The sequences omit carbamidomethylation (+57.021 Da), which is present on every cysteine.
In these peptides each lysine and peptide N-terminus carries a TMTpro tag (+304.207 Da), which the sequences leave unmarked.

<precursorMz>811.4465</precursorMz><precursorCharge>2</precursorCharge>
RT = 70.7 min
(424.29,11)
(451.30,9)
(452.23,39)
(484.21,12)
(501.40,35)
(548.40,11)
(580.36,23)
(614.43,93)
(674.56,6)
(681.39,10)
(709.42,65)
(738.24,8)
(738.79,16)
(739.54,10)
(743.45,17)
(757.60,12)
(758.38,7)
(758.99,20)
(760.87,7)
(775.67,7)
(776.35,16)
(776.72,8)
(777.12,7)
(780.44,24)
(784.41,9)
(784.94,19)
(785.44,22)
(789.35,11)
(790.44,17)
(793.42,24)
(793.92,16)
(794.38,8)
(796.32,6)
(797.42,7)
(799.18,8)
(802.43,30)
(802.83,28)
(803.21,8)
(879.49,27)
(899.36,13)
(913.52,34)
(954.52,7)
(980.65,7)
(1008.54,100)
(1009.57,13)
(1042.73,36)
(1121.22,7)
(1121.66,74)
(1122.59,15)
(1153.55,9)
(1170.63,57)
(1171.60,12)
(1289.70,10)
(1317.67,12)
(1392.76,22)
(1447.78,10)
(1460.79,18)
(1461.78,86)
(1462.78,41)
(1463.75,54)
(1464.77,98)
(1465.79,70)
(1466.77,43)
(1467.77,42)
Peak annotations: 501.40 = y5, 614.43 = y6, 743.45 = y7, 913.52 = y9, 1042.73 = y10, 1170.63 = y11, 452.23 = b1, 580.36 = b2, 709.42 = b3, 879.49 = b5, 1008.54 = b6, 1121.66 = b7, 1289.70 = b9, 1447.78 = b11, 484.21 = y5-NH3, 796.32 = y8-H2O, 797.42 = y8-NH3, 1153.55 = y11-NH3, 790.44 = b4-H2O, 424.29 = a1, 681.39 = a3, 780.44 = a4, 980.65 = a6, 802.43 = precursor-H2O++, 1009.57 = b6 13C, 1122.59 = b7 13C, 1171.60 = y11 13C
Top hit: FQEVAELPASAR [0.99]
Modifications: only the fixed ones
Precursor mass error: -0.7 ppm
Bond coverage: 8 of 11

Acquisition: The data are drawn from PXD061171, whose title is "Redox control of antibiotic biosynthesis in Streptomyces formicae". Biological source: Streptomyces formicae. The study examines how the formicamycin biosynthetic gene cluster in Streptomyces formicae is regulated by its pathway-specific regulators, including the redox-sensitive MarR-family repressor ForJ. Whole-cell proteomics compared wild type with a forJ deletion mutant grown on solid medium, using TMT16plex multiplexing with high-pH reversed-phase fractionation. Experimental condition: material: whole-cell biomass; medium: SFM agar; time: 5 days growth. Enzyme used for proteolysis: trypsin. Fragment spectra were generated by CID and measured on Orbitrap Eclipse. The fragment scans are low resolution (about ±0.5 m/z).